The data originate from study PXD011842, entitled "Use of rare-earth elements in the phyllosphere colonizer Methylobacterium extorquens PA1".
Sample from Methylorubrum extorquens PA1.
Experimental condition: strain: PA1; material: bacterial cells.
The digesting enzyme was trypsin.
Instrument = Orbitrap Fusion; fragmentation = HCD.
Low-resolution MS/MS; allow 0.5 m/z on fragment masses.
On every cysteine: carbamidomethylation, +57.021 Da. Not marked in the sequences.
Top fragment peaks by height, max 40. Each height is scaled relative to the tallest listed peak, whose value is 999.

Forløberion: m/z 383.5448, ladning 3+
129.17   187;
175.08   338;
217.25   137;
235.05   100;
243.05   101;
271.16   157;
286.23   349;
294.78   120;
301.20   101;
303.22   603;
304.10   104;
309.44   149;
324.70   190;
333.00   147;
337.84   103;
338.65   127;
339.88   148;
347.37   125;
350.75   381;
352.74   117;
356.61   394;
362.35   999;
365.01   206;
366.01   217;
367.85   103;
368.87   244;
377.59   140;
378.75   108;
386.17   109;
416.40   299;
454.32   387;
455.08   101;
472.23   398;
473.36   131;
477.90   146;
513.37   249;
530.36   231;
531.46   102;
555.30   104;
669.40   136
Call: REVSM[Oxidation]NIKR
Certainty: 0.99
Monoisotopic mass: 1147.6132 Da
Error: -0.5 ppm
Intensity explained: 36%
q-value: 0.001
Source protein: Small ribosomal subunit protein uS13 (rpsM, A9W4R8)
Protein positions: 72-80
Protein's organism: Methylorubrum extorquens
Measured neutral mass: 1147.613 Da
Residues whose order the peaks leave open: R1-E2, V3-S4
Fragment annotation: y_2 = 303.22, b_4 = 472.23, b_2 = 286.23, y_1 = 175.08, y_3 = 416.40, y_4-NH3 = 513.37, y_4 = 530.36, a_1 = 129.17, precursor-H2O+++ = 377.59, b_4 13C = 473.36, y_4 13C = 531.46, b_5-H2O++ = 301.20